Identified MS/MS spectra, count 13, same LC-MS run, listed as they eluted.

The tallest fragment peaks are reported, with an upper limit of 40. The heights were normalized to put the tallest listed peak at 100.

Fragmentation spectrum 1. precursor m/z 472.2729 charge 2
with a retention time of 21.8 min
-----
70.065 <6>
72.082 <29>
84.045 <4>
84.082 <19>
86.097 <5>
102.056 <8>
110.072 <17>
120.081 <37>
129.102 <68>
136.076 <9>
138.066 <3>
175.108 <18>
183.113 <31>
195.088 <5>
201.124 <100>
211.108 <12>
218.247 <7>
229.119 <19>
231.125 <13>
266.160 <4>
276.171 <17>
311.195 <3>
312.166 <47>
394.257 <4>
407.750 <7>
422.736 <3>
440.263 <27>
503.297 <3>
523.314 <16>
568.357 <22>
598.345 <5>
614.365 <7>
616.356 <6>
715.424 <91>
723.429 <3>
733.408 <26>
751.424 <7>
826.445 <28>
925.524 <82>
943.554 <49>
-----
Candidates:
#1 EVFKKHGV	confident
Modifications: none
Elemental formula: C44H70N12O11
Error: +2.7 ppm
Explained intensity: 58%
Neutral mass: 942.531 Da
Order not shown by the fragments: G7-V8
Fragment annotation: 72.082 is V immonium; 84.045 is E-H2O immonium; 84.082 is K-NH3 immonium; 102.056 is a1; 110.072 is H immonium; 120.081 is F immonium; 175.108 is y2; 195.088 is int. HG; 201.124 is a2; 211.108 is b2-H2O; 229.119 is b2; 266.160 is int. KH; 276.171 is y5-NH3^2; 312.166 is y3; 394.257 is int. KKH; 407.750 is y7^2; 440.263 is y4; 568.357 is y5; 614.365 is b5-H2O; 715.424 is y6; 751.424 is b6-H2O

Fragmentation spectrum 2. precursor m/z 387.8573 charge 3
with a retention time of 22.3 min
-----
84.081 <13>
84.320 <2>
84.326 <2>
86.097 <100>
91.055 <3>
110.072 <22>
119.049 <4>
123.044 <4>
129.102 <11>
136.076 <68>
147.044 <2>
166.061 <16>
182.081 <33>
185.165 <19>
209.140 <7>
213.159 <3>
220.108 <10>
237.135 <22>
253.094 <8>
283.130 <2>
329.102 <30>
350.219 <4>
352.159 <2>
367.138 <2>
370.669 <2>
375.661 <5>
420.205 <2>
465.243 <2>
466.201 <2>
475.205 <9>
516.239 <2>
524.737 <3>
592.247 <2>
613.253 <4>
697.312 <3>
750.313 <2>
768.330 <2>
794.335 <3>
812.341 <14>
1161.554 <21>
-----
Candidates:
#1 IVHDNKDGTY	confident
Modifications: none
Elemental formula: C50H76N14O18
Error: +3.3 ppm
Explained intensity: 78%
Neutral mass: 1160.550 Da
Order not shown by the fragments: N5-G8
Fragment annotation: 84.081 is K-NH3 immonium; 86.097 is L/I immonium; 110.072 is H immonium; 136.076 is Y immonium; 182.081 is y1; 185.165 is a2; 209.140 is int. VH-CO; 213.159 is b2; 237.135 is int. VH; 253.094 is int. HD; 283.130 is y2; 350.219 is b3; 352.159 is int. VHD; 367.138 is int. HDN; 465.243 is b4; 466.201 is y8-H2O^2; 475.205 is y8^2; 524.737 is y9^2; 697.312 is y6; 794.335 is y7-H2O; 812.341 is y7; 1161.554 is prec

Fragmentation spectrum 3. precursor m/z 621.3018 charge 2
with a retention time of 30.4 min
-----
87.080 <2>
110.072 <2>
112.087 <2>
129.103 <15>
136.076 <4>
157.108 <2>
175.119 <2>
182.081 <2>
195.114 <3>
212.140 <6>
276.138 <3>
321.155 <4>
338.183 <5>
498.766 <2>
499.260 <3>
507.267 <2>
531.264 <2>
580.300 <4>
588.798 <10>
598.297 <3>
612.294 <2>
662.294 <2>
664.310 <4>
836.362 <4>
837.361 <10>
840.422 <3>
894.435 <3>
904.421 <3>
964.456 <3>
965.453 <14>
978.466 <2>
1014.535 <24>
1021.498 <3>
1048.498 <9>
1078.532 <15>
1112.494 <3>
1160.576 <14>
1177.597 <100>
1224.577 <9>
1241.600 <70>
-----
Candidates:
#1 RTM(ox)QEIERY	probable
Modifications: oxidation on M3
Elemental formula: C51H84N16O18S
Error: +1.6 ppm
Explained intensity: 27%
Neutral mass: 1240.589 Da
Order not shown by the fragments: R1-E5, I6-E7
Fragment annotation: 112.087 is R-NH3 immonium; 136.076 is Y immonium; 182.081 is y1; 321.155 is y2-NH3; 338.183 is y2; 598.297 is b5-CH4SO; 612.294 is prec-H2O^2; 662.294 is b5; 840.422 is b7-CH4SO; 904.421 is b7; 1021.498 is y8-CH4SO; 1241.600 is prec

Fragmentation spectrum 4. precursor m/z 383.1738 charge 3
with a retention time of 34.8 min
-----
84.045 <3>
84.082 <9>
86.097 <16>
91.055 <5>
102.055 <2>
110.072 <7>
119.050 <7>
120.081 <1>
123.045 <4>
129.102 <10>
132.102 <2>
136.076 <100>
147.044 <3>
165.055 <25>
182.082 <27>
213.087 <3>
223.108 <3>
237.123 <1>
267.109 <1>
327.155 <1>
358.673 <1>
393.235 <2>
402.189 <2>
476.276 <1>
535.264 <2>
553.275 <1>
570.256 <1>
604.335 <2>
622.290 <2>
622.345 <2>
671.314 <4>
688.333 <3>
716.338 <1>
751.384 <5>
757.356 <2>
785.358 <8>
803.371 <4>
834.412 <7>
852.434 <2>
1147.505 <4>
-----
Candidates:
#1 KGHETYSYY	confident
Modifications: none
Elemental formula: C53H70N12O17
Error: +1.2 ppm
Explained intensity: 60%
Neutral mass: 1146.500 Da
Order not shown by the fragments: K1-T5
Fragment annotation: 84.045 is E-H2O immonium; 84.082 is K-NH3 immonium; 102.055 is E immonium; 110.072 is H immonium; 136.076 is Y immonium; 182.082 is y1; 267.109 is int. HE; 358.673 is b6^2; 402.189 is b7^2; 535.264 is b5-H2O; 553.275 is b5; 716.338 is b6; 785.358 is b7-H2O; 803.371 is b7; 1147.505 is prec

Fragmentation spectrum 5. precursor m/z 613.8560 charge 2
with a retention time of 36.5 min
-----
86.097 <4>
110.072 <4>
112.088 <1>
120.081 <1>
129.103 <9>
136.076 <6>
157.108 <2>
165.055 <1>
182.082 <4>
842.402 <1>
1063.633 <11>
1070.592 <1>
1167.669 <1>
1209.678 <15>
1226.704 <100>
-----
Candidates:
#1 RVQKYRITY	probable
Modifications: none
Elemental formula: C56H91N17O14
Error: +3.5 ppm
Explained intensity: 72%
Neutral mass: 1225.697 Da
Order not shown by the fragments: V2-T8
Fragment annotation: 86.097 is L/I immonium; 112.088 is R-NH3 immonium; 136.076 is Y immonium; 182.082 is y1; 1070.592 is y8; 1226.704 is prec

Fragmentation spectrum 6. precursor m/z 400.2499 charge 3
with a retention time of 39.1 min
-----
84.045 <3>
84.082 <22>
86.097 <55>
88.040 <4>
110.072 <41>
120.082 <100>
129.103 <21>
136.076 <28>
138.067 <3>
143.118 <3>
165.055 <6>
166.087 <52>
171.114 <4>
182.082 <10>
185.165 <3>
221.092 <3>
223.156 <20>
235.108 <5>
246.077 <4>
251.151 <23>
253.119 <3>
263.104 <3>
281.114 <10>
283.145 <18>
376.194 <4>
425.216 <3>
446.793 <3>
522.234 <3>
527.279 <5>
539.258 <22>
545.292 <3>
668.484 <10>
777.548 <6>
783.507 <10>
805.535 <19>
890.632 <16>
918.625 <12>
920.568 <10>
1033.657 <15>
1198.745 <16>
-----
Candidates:
#1 HLKKKAVIDF	probable
Modifications: none
Elemental formula: C57H95N15O13
Error: +3.7 ppm
Explained intensity: 68%
Neutral mass: 1197.728 Da
Order not shown by the fragments: H1-L2, K3-V7
Fragment annotation: 84.082 is K-NH3 immonium; 86.097 is L/I immonium; 88.040 is D immonium; 110.072 is H immonium; 120.082 is F immonium; 143.118 is int. AV-CO; 166.087 is y1; 171.114 is int. AV; 223.156 is a2; 251.151 is b2; 263.104 is y2-H2O; 281.114 is y2; 777.548 is a7; 805.535 is b7; 890.632 is a8; 918.625 is b8; 1033.657 is b9

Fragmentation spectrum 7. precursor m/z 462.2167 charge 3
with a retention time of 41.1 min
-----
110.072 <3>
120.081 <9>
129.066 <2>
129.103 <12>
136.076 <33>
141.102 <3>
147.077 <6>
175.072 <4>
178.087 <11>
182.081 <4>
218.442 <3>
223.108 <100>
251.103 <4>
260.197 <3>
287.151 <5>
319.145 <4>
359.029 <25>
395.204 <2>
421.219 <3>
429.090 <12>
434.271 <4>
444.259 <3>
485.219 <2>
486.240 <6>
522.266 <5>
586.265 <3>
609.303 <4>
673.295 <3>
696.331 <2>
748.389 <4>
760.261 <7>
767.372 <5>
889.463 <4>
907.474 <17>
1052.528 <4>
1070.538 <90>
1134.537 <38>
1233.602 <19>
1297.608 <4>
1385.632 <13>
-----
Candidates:
#1 SYFRASSTM(ox)RY	confident
Modifications: oxidation on M9
Elemental formula: C60H89N17O19S
Error: +3.0 ppm
Explained intensity: 69%
Neutral mass: 1383.628 Da
Order not shown by the fragments: F3-S6, M9-R10
Fragment annotation: 120.081 is F immonium; 136.076 is Y immonium; 147.077 is int. SS-CO; 175.072 is int. SS; 182.081 is y1; 223.108 is a2; 251.103 is b2; 421.219 is y3-CH4SO; 485.219 is y3; 522.266 is y4-CH4SO; 586.265 is y4; 609.303 is y5-CH4SO; 673.295 is y5; 696.331 is y6-CH4SO; 767.372 is y7-CH4SO; 1070.538 is y9-CH4SO; 1134.537 is y9; 1233.602 is y10-CH4SO; 1297.608 is y10

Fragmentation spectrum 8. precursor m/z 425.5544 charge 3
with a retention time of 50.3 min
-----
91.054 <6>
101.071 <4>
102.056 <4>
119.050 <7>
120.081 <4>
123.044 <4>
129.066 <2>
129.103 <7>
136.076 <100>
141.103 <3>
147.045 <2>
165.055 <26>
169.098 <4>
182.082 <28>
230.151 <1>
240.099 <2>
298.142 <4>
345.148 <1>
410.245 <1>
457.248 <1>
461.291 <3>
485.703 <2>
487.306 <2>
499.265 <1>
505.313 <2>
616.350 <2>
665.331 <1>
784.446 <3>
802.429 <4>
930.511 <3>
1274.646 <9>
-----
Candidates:
#1 KTKFPAEQYY	probable
Modifications: none
Elemental formula: C61H87N13O17
Error: +5.5 ppm
Explained intensity: 71%
Neutral mass: 1273.641 Da
Order not shown by the fragments: K1-T2, K3-F4, P5-Q8
Fragment annotation: 101.071 is Q immonium; 102.056 is E immonium; 120.081 is F immonium; 136.076 is Y immonium; 141.103 is int. PA-CO; 169.098 is int. PA; 182.082 is y1; 230.151 is b2; 298.142 is int. PAE; 345.148 is y2; 457.248 is b8-NH3^2; 487.306 is b4-H2O; 505.313 is b4; 784.446 is b7-H2O; 930.511 is b8; 1274.646 is prec

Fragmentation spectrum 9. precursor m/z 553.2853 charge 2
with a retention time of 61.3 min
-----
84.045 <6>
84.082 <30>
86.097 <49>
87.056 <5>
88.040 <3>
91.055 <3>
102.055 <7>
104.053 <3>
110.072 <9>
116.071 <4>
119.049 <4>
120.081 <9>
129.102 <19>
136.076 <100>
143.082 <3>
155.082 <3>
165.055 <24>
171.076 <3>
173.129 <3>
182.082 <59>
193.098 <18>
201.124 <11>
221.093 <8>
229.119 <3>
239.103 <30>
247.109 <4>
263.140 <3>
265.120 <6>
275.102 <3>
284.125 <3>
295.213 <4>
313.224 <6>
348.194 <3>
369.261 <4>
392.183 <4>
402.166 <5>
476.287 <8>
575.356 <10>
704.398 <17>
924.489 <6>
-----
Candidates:
#1 KAIYVEYGY	confident
Modifications: none
Elemental formula: C54H76N10O15
Error: +6.2 ppm
Explained intensity: 73%
Neutral mass: 1104.556 Da
Order not shown by the fragments: K1-I3
Fragment annotation: 84.045 is E-H2O immonium; 84.082 is K-NH3 immonium; 86.097 is L/I immonium; 102.055 is E immonium; 136.076 is Y immonium; 182.082 is y1; 201.124 is int. VE-CO; 221.093 is y2-H2O; 229.119 is int. VE; 239.103 is y2; 263.140 is int. YV; 295.213 is b3-H2O; 313.224 is b3; 348.194 is int. AIY; 392.183 is int. YVE; 402.166 is y3; 476.287 is b4; 575.356 is b5; 704.398 is b6; 924.489 is b8

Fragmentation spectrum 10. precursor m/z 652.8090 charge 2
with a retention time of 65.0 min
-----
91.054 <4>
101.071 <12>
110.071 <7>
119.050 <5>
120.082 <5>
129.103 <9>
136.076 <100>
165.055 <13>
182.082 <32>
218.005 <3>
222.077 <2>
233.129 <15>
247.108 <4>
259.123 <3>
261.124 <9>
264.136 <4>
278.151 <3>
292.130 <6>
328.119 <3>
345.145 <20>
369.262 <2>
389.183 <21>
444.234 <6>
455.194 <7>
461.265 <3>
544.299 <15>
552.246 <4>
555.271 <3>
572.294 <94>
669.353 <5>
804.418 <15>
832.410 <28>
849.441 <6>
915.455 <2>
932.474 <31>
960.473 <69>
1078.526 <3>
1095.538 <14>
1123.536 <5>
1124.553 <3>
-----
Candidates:
#1 RTWQPYQYY	confident
Modifications: none
Elemental formula: C63H81N15O16
Error: +3.7 ppm
Explained intensity: 87%
Neutral mass: 1303.603 Da
Order not shown by the fragments: R1-W3
Fragment annotation: 101.071 is Q immonium; 136.076 is Y immonium; 182.082 is y1; 233.129 is int. PY-CO; 261.124 is int. PY; 264.136 is int. YQ-CO; 292.130 is int. YQ; 345.145 is y2; 389.183 is int. QPY; 444.234 is b3; 455.194 is y3-H2O; 544.299 is a4; 552.246 is int. PYQY; 555.271 is b4-NH3; 572.294 is b4; 669.353 is b5; 804.418 is a6; 832.410 is b6; 932.474 is a7; 960.473 is b7; 1095.538 is a8; 1123.536 is b8

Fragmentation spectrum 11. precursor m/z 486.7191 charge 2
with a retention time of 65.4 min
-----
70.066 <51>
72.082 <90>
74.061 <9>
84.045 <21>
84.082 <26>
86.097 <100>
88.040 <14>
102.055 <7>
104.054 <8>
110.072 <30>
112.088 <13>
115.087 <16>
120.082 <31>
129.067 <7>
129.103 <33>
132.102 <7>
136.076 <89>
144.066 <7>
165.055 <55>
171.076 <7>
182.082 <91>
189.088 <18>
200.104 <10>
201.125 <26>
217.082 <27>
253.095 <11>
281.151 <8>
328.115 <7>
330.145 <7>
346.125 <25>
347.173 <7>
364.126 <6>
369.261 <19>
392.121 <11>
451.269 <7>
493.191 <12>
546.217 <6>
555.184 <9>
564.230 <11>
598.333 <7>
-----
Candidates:
#1 SEEFAQVY	confident
Modifications: none
Elemental formula: C44H61N9O16
Error: +0.0 ppm
Explained intensity: 49%
Neutral mass: 971.424 Da
Order not shown by the fragments: S1-E2
Fragment annotation: 72.082 is V immonium; 84.045 is E-H2O immonium; 102.055 is E immonium; 120.082 is F immonium; 136.076 is Y immonium; 182.082 is y1; 189.088 is a2; 200.104 is int. AQ; 217.082 is b2; 281.151 is y2; 328.115 is b3-H2O; 346.125 is b3; 347.173 is int. FAQ; 493.191 is b4; 546.217 is b5-H2O; 564.230 is b5

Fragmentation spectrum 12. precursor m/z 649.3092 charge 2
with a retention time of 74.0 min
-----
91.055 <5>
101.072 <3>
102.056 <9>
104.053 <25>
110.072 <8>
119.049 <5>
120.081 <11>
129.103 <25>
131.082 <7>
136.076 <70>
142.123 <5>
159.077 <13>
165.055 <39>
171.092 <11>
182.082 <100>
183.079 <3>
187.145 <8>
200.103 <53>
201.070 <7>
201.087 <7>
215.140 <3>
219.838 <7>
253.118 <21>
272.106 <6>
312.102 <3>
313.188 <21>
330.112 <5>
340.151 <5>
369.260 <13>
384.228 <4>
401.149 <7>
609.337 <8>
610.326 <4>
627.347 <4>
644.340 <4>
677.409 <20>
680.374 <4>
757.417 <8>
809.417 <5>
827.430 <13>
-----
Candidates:
#1 AQLAGSVAEMSAY	confident
Modifications: none
Elemental formula: C55H88N14O20S
Error: +1.4 ppm
Explained intensity: 65%
Neutral mass: 1296.604 Da
Order not shown by the fragments: A1-Q2, G5-V7, A8-E9
Fragment annotation: 101.072 is Q immonium; 102.056 is E immonium; 104.053 is M immonium; 131.082 is int. SA-CO; 136.076 is Y immonium; 159.077 is int. SA; 182.082 is y1; 183.079 is b2-NH3; 200.103 is b2; 201.087 is int. AE; 253.118 is y2; 313.188 is b3; 340.151 is y3; 384.228 is b4; 609.337 is b7-H2O; 610.326 is b7-NH3; 627.347 is b7; 680.374 is b8-H2O; 809.417 is b9-H2O; 827.430 is b9

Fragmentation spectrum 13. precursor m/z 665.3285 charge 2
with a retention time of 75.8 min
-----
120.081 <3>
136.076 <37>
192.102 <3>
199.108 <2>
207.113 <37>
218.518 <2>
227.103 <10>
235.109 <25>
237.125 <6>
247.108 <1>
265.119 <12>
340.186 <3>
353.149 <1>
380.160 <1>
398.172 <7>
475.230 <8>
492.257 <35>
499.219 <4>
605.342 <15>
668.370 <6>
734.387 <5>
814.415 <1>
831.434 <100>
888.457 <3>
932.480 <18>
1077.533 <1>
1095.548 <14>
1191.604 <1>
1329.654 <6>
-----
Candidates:
#1 SFYTPEIPGRY	confident
Modifications: none
Elemental formula: C63H88N14O18
Error: +1.8 ppm
Explained intensity: 95%
Neutral mass: 1328.642 Da
Order not shown by the fragments: S1-F2, P8-Y11
Fragment annotation: 120.081 is F immonium; 136.076 is Y immonium; 199.108 is int. TP; 207.113 is a2; 227.103 is int. PE; 235.109 is b2; 237.125 is int. YT-CO; 247.108 is int. YT-H2O; 265.119 is int. YT; 340.186 is int. PEI; 380.160 is b3-H2O; 398.172 is b3; 475.230 is y4-NH3; 492.257 is y4; 499.219 is b4; 605.342 is y5; 734.387 is y6; 814.415 is y7-NH3; 831.434 is y7; 932.480 is y8; 1077.533 is y9-H2O; 1095.548 is y9; 1329.654 is prec

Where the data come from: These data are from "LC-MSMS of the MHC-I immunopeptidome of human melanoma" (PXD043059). The sample analysed here came from Homo sapiens. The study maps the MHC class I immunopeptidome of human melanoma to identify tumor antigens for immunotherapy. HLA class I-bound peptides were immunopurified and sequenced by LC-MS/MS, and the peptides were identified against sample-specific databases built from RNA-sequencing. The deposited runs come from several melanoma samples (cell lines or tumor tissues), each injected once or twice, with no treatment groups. Sample conditions: extract: MHC class I immunoprecipitated peptides. Measurement was carried out with no protease digestion. The measurements were made on orbitrap.